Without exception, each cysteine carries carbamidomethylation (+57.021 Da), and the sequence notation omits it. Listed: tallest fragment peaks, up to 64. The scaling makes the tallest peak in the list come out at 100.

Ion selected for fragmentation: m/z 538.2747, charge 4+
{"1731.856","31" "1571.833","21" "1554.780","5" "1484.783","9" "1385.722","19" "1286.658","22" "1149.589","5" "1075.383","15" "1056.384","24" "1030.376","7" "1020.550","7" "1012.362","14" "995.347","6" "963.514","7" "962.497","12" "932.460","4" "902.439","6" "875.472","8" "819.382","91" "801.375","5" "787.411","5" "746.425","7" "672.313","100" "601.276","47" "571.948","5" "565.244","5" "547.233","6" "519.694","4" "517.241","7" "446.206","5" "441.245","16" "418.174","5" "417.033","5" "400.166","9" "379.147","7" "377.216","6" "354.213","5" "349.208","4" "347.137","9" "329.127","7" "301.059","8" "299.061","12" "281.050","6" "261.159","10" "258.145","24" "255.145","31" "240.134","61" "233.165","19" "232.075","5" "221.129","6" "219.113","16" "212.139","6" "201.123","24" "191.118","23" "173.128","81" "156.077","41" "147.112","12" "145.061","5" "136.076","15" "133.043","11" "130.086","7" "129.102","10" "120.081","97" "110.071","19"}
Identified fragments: 110.071 imm H | 120.081 imm F | 129.102 y1-H2O+ | 130.086 y1-NH3+ | 133.043 imm C(cam) | 147.112 y1+ | 173.128 a2+ | 201.123 b2+ | 329.127 internal-CSV-H2O | 347.137 internal-CSV | 349.208 y3+ | 418.174 internal-ACSV | 446.206 internal-CSVV | 1020.550 y9+ | 1149.589 y10+ | 1286.658 y11+ | 1385.722 y12+ | 1484.783 y13+ | 1554.780 y14-NH3+ | 1571.833 y14+ | 1731.856 y15+
Leading candidate: SLFACSVVHEGLHNHLTTK
Reliability: 99%
Not ruled out: none found
Modified residues: only the fixed ones
Theoretical neutral mass: 2149.0739 Da
Explained intensity: 36%
Backbone bonds with an ion: 10 of 18
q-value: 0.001
Measured neutral mass: 2149.070 Da
Cleavage: one end was not made by the enzyme

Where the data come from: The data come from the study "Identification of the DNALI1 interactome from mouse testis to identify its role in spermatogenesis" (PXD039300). Sample species: Mus musculus. The peptides come from proteins digested with trypsin. The peak lists were processed by MaxQuant, which moves fragments of known charge to their 1+ m/z.